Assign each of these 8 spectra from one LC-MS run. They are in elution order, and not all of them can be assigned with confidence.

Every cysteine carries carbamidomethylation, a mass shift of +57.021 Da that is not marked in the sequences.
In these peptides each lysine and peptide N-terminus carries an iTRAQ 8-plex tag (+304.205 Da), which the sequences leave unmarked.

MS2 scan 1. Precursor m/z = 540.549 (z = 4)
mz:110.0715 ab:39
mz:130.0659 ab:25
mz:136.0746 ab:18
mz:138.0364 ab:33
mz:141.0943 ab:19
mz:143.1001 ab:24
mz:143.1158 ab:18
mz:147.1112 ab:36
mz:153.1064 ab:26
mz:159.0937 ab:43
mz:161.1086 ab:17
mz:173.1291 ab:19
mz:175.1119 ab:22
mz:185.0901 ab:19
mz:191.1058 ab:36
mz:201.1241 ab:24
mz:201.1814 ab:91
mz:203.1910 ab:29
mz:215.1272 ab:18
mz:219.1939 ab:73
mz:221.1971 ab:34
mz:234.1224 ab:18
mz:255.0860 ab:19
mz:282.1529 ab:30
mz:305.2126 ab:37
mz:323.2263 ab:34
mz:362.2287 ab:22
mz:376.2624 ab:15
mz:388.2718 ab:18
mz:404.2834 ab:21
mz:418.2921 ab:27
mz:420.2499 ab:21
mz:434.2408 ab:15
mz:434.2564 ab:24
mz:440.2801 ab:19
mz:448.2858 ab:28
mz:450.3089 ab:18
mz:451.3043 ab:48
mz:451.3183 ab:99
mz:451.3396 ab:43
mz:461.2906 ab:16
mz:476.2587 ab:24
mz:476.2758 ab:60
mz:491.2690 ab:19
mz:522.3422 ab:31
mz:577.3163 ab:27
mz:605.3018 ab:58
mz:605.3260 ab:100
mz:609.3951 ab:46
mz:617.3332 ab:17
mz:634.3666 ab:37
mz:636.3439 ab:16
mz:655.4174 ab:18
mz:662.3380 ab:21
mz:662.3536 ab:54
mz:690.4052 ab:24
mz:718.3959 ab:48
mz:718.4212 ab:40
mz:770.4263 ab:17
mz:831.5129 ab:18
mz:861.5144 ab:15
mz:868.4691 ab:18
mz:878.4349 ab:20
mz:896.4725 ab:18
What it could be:
  EGNLLAVTTADN[+0.9840]GFK: very low, 35%
Observed mass: 2158.167 Da
Assigned peaks: 305.21 is tag ion; 434.26 is b1; 451.32 is y1; 491.27 is b2; 577.32 is a3; 605.33 is b3; 655.42 is y3; 690.41 is a4; 718.40 is b4; 770.43 is y4

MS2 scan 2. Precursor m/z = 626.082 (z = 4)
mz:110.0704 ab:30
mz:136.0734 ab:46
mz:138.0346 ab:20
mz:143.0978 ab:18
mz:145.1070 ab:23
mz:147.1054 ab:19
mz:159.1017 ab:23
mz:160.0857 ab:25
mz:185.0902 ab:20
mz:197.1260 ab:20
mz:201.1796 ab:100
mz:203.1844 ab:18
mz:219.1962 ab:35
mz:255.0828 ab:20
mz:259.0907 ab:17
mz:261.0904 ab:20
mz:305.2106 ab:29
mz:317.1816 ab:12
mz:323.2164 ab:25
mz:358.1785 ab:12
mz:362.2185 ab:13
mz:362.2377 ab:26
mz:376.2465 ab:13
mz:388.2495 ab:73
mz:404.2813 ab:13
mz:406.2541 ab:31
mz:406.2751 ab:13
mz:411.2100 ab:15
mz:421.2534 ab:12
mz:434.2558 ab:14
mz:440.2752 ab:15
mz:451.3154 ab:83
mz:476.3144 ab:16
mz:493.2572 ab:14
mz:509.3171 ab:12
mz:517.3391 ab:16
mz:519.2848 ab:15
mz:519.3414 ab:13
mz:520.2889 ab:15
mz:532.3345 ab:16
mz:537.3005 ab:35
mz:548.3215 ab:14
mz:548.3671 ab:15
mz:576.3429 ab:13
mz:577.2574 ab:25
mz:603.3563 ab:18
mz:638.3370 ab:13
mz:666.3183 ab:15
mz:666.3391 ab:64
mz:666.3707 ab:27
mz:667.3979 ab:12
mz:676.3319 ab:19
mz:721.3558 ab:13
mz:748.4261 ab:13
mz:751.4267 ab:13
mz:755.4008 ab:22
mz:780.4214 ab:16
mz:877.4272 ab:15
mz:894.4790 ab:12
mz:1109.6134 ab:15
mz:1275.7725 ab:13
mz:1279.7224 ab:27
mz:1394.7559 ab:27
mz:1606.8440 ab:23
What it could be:
  TMEINPDN[+0.9840]GIMEELRK isolated at M+2: low, 50%
Observed mass: 2500.299 Da (M+2 peak)
Assigned peaks: 305.21 is tag ion; 406.25 is b1; 451.32 is y1; 519.28 is b2-18; 520.29 is b2-18 M+1; 537.30 is b2; 603.36 is y7-17^2; 638.34 is a3; 666.34 is b3; 755.40 is y10^2; 1109.61 is y6; 1279.72 is y8; 1394.76 is y9; 1606.84 is y11

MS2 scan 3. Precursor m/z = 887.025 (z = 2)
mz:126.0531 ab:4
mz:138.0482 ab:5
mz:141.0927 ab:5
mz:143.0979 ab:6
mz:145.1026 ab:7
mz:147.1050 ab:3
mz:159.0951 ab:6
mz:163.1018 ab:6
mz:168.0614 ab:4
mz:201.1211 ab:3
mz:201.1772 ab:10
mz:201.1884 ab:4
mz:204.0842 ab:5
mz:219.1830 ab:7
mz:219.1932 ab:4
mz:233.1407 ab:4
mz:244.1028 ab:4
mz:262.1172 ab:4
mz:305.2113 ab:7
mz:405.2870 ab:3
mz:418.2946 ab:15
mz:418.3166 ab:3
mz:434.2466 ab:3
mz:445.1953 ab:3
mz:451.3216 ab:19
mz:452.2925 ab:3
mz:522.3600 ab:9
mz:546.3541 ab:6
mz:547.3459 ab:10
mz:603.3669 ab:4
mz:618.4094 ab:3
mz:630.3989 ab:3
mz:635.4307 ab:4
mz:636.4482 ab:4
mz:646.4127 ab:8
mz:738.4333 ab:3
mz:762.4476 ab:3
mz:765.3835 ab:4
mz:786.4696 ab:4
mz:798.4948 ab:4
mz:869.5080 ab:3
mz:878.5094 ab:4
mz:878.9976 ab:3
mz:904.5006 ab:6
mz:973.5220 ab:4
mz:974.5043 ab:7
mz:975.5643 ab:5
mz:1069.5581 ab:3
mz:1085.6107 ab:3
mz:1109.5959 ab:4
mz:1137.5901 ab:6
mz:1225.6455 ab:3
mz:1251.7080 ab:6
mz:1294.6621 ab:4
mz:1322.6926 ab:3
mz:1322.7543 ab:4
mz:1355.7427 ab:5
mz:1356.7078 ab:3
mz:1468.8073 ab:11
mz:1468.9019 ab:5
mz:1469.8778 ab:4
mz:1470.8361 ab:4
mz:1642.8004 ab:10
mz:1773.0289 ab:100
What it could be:
  LQGWNAYLAK isolated at M+1: high, 99%
Intensity explained: 19%
Observed mass: 1772.035 Da (M+1 peak)
Assigned peaks: 305.21 is tag ion; 418.29 is b1; 451.32 is y1; 522.36 is y2; 546.35 is b2; 603.37 is b3; 618.41 is y3-17; 635.43 is y3; 798.49 is y4; 1109.60 is a7; 1137.59 is b7

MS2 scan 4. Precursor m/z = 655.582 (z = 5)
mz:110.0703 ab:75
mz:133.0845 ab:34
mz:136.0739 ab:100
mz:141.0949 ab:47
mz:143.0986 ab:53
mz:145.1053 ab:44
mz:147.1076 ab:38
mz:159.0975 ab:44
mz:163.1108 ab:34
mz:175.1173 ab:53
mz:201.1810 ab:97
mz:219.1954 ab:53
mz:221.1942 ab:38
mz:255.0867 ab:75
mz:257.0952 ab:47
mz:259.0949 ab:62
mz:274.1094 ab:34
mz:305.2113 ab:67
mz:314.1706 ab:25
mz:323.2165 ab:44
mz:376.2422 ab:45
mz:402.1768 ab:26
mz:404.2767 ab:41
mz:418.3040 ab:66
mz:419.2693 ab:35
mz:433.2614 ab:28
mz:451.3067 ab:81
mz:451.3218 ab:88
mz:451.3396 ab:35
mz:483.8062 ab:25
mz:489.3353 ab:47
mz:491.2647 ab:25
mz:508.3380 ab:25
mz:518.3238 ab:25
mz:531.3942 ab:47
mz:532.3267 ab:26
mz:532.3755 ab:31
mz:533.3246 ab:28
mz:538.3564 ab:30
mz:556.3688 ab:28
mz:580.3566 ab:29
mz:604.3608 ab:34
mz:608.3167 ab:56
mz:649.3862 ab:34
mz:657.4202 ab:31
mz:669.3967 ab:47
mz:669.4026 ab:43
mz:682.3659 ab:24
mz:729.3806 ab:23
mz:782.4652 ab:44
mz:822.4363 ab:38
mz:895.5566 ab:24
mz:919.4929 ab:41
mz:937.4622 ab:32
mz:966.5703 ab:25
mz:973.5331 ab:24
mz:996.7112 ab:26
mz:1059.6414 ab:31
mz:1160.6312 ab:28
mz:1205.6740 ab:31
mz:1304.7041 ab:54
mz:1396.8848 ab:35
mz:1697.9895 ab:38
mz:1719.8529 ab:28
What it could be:
  VQHILASTSYNGTTVVWDLKK isolated at M+1: low, 50%
  VQHILASTSYN[+0.9840]GTTVVWDLKK: low, 40%
Observed mass: 3272.874 Da (M+1 peak)
Assigned peaks under the best match: 110.07 is imm(H); 136.07 is imm(Y); 305.21 is tag ion; 404.28 is b1; 451.32 is y1; 483.81 is b6^2; 518.32 is b7-18^2; 556.37 is y4^2; 669.40 is b3; 895.56 is b5; 996.71 is y3; 1396.88 is y6

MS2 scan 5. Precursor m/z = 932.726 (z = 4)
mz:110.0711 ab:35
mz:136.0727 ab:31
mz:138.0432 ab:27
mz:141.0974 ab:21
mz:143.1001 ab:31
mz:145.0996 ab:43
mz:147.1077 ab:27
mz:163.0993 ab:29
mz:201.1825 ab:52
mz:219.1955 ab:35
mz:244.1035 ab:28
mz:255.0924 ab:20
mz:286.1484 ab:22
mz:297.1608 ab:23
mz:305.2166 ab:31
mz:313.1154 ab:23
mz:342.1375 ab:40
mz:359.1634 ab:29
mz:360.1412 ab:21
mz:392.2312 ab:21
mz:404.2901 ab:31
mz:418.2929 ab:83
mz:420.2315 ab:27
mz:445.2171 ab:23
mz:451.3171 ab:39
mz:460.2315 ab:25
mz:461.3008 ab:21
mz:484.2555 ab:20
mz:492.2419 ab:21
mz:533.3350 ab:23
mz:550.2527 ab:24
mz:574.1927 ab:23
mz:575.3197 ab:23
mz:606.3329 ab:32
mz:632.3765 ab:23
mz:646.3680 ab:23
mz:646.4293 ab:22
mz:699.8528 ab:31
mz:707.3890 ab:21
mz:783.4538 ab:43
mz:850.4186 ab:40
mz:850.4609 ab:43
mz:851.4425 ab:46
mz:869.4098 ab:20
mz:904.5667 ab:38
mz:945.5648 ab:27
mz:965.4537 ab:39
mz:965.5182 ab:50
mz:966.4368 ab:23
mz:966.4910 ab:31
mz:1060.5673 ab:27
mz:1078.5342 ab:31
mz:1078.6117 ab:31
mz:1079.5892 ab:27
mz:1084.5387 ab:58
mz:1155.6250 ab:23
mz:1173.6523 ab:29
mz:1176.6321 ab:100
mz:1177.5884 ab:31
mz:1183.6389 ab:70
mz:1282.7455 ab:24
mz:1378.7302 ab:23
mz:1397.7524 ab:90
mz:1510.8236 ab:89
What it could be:
  IIDHN[+0.9840]GEVVDLPEDQADNVTAVIN[+0.9840]GFASEALR: medium, 75%
  IIDHNGEVVDLPEDQADNVTAVIN[+0.9840]GFASEALR isolated at M+1: very low, 5%
Observed mass: 3726.875 Da
Assigned peaks under the best match: 110.07 is imm(H); 392.23 is b4^2; 418.29 is b1; 783.45 is b4; 850.42 is y8; 965.45 is y9; 1078.53 is y10; 1084.54 is b7; 1177.59 is y11

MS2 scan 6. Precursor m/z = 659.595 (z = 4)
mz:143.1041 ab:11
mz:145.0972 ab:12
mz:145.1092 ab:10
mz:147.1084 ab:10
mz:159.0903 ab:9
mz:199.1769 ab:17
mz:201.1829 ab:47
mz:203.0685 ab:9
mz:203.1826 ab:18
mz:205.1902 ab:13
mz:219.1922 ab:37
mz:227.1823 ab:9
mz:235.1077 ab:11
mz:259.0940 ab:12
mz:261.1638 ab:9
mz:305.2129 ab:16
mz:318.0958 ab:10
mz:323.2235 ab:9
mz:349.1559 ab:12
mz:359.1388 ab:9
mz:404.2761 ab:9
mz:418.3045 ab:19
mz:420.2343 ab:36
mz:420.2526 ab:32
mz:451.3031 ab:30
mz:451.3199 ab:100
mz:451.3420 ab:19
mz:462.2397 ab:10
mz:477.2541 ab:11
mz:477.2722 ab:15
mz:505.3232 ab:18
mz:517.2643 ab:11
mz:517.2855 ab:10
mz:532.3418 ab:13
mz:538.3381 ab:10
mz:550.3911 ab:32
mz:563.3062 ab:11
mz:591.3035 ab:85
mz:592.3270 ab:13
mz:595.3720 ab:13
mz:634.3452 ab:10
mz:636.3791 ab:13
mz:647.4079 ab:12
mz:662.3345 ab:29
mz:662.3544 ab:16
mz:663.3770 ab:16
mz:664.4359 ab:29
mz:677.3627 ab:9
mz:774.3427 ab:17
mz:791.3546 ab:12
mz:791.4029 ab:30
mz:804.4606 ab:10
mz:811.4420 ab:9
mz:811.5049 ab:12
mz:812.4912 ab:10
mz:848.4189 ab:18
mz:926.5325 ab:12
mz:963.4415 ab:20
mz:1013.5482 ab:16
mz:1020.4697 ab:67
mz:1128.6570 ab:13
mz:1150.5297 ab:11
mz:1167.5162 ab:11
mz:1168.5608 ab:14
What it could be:
  DGNAEGN[+0.9840]GFLLLDSDFNVK isolated at M+1: fairly high, 90%
Intensity explained: 50%
Observed mass: 2634.351 Da (M+1 peak)
Assigned peaks: 203.07 is internal DS; 261.16 is internal FL; 305.21 is tag ion; 318.10 is internal DSD; 420.23 is b1; 451.32 is y1; 477.25 is b2; 550.39 is y2; 563.31 is a3; 591.30 is b3; 634.35 is a4; 647.41 is y3-17; 662.33 is b4; 664.44 is y3; 774.34 is b5-17; 791.40 is b5; 811.50 is y4; 848.42 is b6; 926.53 is y5; 963.44 is b7; 1013.55 is y6; 1020.47 is b8; 1167.52 is b9

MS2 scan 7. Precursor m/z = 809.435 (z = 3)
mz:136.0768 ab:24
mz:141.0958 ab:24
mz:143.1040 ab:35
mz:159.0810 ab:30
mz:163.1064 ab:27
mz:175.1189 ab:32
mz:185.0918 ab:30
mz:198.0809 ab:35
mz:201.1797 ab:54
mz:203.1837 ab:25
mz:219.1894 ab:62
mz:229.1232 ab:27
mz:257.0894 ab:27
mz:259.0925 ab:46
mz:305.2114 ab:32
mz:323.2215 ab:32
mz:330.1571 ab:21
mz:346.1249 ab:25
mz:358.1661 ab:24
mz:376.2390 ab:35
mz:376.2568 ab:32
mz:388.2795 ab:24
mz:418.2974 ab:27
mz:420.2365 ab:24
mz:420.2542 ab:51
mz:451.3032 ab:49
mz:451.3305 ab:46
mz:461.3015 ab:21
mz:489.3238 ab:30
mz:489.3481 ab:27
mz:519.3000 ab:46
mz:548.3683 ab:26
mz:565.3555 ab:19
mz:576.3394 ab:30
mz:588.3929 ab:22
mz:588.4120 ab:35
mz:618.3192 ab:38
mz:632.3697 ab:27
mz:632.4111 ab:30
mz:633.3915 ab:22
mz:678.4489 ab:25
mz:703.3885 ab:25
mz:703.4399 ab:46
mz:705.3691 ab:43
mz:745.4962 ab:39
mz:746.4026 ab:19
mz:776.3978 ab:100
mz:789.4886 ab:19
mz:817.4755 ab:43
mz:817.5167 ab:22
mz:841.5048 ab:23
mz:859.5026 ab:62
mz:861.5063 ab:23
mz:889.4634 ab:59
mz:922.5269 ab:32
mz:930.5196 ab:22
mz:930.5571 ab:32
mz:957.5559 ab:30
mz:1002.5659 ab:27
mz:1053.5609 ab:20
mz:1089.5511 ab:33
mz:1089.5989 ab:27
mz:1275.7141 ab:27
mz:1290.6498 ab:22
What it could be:
  DVLLNFQNSSLLASASEGVR isolated at M+2: low, 45%
  DVLLNFQN[+0.9840]SSLLASASEGVR isolated at M+1: very low, 30%
  DVLLNFQ[+0.9840]NSSLLASASEGVR isolated at M+1: very low, 20%
Observed mass: 2425.283 Da (M+2 peak)
Assigned peaks under the best match: 175.12 is y1; 305.21 is tag ion; 420.24 is b1; 519.30 is b2; 618.32 is y6; 776.40 is y8; 841.50 is b5-18; 859.50 is b5; 889.46 is y9; 1002.57 is y10; 1089.60 is y11; 1290.65 is y13

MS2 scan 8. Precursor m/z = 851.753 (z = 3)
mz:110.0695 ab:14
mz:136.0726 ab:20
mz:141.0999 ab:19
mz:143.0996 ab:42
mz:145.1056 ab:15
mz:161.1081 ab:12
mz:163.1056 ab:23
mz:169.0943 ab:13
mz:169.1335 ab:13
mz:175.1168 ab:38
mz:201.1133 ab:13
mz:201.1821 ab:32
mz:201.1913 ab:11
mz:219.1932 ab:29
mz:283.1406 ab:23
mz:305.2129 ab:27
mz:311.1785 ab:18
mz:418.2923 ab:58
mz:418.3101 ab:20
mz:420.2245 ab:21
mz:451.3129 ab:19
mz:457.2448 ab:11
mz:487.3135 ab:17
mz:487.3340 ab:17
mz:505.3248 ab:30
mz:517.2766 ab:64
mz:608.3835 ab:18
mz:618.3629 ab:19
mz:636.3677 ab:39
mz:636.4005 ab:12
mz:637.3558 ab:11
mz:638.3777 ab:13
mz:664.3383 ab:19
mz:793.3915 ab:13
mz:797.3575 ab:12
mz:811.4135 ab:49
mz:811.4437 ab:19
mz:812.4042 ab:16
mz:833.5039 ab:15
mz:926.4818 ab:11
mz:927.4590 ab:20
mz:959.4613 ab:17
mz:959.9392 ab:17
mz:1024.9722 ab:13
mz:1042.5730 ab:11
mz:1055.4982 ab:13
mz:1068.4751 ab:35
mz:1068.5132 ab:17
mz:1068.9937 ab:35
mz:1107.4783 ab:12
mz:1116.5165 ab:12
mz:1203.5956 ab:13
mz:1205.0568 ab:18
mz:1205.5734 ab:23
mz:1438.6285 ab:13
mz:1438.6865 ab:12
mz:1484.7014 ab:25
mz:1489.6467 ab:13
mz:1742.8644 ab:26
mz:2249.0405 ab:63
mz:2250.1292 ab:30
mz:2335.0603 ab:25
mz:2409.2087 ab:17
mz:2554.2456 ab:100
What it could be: no reliable match
Observed mass: 2552.237 Da

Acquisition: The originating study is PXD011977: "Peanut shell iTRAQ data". The sample originates from Arachis hypogaea. Experimental condition: run type: fraction series; material: shell; extract: high-pH reversed-phase peptide fraction; itraq channels: mixed treatment conditions. Proteins were subjected to digestion with trypsin. The peptides were measured on TripleTOF 5600.